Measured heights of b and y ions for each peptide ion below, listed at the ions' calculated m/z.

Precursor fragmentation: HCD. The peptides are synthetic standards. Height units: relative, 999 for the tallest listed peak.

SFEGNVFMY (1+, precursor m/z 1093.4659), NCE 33
634.283: 999 [b6]
235.108: 569 [b2]
535.215: 470 [b5]
364.150: 370 [b3]
421.172: 180 [b4]
781.352: 170 [b7]
313.122: 160 [y2]
182.081: 60 [y1]
460.190: 50 [y3]
912.392: 50 [b8]

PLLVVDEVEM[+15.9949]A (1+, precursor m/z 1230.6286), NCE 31
324.228: 999 [b3]
423.297: 859 [b4]
766.435: 549 [b7]
211.144: 519 [b2]
522.365: 340 [b5]
637.392: 290 [b6]
865.503: 280 [b8]
237.090: 90 [y2]
994.546: 80 [b9]

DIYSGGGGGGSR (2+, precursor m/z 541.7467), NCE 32
691.312: 999 [y9]
604.280: 709 [y8]
854.375: 629 [y10]
229.118: 230 [b2]
547.258: 210 [y7]
490.237: 90 [y6]
392.182: 60 [b3]
433.215: 50 [y5]
175.119: 30 [y1]
376.194: 30 [y4]
427.691: 30 [y10 2+]
319.172: 20 [y3]
479.214: 10 [b4]

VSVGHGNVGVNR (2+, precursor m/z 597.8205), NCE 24
504.770: 999 [y10 2+]
455.236: 949 [y9 2+]
715.385: 949 [y7]
548.286: 849 [y11 2+]
426.725: 699 [y8 2+]
909.465: 500 [y9]
480.257: 450 [b5]
187.108: 300 [b2]
445.252: 300 [y4]
852.443: 300 [y8]
750.389: 250 [b8]
175.119: 200 [y1]
289.162: 150 [y2]
537.278: 150 [b6]
658.363: 150 [y6]
544.320: 100 [y5]
651.321: 50 [b7]
906.479: 50 [b10]

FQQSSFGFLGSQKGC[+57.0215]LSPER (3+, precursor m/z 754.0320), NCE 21
992.981: 999 [y18 2+]
276.134: 549 [b2]
928.952: 410 [y17 2+]
768.385: 160 [y14 2+]
885.436: 160 [y16 2+]
841.920: 150 [y15 2+]
404.193: 120 [b3]
609.798: 70 [y11 2+]
930.441: 70 [b17 2+]
491.225: 40 [b4]
666.340: 40 [y12 2+]
739.875: 40 [y13 2+]
818.383: 30 [y7]
401.214: 20 [y3]
578.257: 20 [b5]
581.288: 20 [y10 2+]
725.325: 20 [b6]
750.367: 20 [b14 2+]
886.925: 20 [b16 2+]
1043.489: 20 [b19 2+]
175.119: 10 [y1]
488.246: 10 [y4]

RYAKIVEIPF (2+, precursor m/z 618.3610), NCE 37
263.139: 999 [y2]
860.499: 639 [b7]
973.583: 110 [b8]
519.304: 90 [b4]
632.388: 80 [b5]
391.209: 50 [b3]
731.456: 50 [b6]
430.753: 40 [b7 2+]
316.698: 30 [b5 2+]
166.086: 20 [y1]
366.232: 20 [b6 2+]
376.223: 20 [y3]
487.295: 20 [b8 2+]

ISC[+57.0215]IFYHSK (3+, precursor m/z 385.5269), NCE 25
681.336: 999 [y5]
521.245: 899 [y8 2+]
794.420: 789 [y6]
477.729: 380 [y7 2+]
534.267: 370 [y4]
371.204: 290 [y3]
234.145: 190 [y2]
361.154: 190 [b3]
201.123: 130 [b2]
397.713: 80 [y6 2+]
147.113: 60 [y1]
341.171: 30 [y5 2+]
186.106: 10 [y3 2+]
954.450: 10 [y7]

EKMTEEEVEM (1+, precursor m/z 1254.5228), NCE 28
976.429: 999 [b8]
1105.472: 759 [b9]
877.361: 679 [b7]
619.276: 310 [b5]
748.318: 270 [b6]
389.185: 190 [b3]
490.233: 180 [b4]
258.145: 110 [b2]
1125.480: 60 [y9]

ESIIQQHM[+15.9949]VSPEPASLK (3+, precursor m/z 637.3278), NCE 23
734.367: 999 [y13 2+]
741.414: 984 [y7]
790.909: 941 [y14 2+]
670.337: 362 [y12 2+]
847.451: 304 [y15 2+]
828.446: 290 [y8]
371.211: 232 [y7 2+]
606.308: 203 [y11 2+]
585.285: 145 [b10 2+]
414.727: 130 [y8 2+]
515.319: 130 [y5]
217.082: 87 [b2]
330.166: 87 [b3]
890.967: 72 [y16 2+]
541.769: 58 [b9 2+]
443.250: 43 [b4]
927.515: 43 [y9]
644.361: 29 [y6]

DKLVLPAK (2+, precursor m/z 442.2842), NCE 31
315.203: 999 [y3]
640.439: 310 [y6]
428.287: 270 [y4]
527.355: 230 [y5]
147.113: 170 [y1]
244.129: 170 [b2]
357.213: 140 [b3]
384.771: 90 [y7 2+]
218.150: 70 [y2]
569.366: 70 [b5]
456.282: 60 [b4]
737.456: 10 [b7]

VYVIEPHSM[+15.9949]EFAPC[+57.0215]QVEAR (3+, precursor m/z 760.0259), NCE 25
1008.469: 999 [y17 2+]
837.872: 599 [y14 2+]
958.935: 579 [y16 2+]
263.139: 480 [b2]
859.409: 340 [y7]
430.208: 290 [y7 2+]
362.207: 150 [b3]
1090.001: 140 [y18 2+]
902.393: 130 [y15 2+]
902.905: 80 [b15 2+]
789.345: 70 [y13 2+]
930.446: 70 [y8]
1419.661: 60 [b12]
838.876: 40 [b14 2+]
246.156: 30 [y2]
762.356: 30 [y6]
1077.515: 30 [y9]
1440.625: 30 [y12]
465.727: 10 [y8 2+]
602.326: 10 [y5]
710.334: 10 [b12 2+]

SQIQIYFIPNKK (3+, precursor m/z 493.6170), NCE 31
486.303: 999 [y4]
216.098: 480 [b2]
746.456: 180 [y6]
909.519: 160 [y7]
599.388: 140 [y5]
1022.603: 120 [y8]
457.241: 100 [b4]
570.325: 100 [b5]
243.655: 90 [y4 2+]
275.208: 80 [y2]
329.182: 80 [b3]
632.377: 80 [y10 2+]
147.113: 40 [y1]
389.251: 40 [y3]
455.263: 40 [y7 2+]
511.805: 40 [y8 2+]
733.388: 40 [b6]
575.835: 30 [y9 2+]
300.197: 20 [y5 2+]
880.456: 20 [b7]
373.732: 10 [y6 2+]